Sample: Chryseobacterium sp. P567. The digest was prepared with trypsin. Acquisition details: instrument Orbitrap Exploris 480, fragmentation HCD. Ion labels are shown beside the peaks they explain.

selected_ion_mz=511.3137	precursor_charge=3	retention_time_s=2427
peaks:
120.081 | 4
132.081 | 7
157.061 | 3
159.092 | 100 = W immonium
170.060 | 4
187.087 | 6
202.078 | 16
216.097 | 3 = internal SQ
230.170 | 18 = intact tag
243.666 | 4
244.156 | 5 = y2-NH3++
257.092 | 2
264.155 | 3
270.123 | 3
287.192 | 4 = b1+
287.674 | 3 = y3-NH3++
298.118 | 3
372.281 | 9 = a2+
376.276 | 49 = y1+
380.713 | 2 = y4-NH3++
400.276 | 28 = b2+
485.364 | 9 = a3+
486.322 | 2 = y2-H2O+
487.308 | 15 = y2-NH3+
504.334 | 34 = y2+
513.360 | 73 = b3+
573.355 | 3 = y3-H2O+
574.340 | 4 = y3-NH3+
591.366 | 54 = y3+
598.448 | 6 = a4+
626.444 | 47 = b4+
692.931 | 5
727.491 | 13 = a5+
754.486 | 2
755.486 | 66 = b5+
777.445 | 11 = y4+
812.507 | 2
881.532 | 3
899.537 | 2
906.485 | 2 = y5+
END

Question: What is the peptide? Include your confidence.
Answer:
* (tmt)-GLLLEWSQK(tmt) (secure)

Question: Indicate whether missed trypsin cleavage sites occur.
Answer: Zero missed sites.

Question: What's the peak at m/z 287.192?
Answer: Assignment for m/z 287.192: b1+, i.e. the first residue (G), charge 1+.

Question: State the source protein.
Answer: Ribonuclease 3 (rnc, A0A1Z3W5M4, Chryseobacterium indologenes), residues 178 to 186; it is shared, with other genes numbering 1.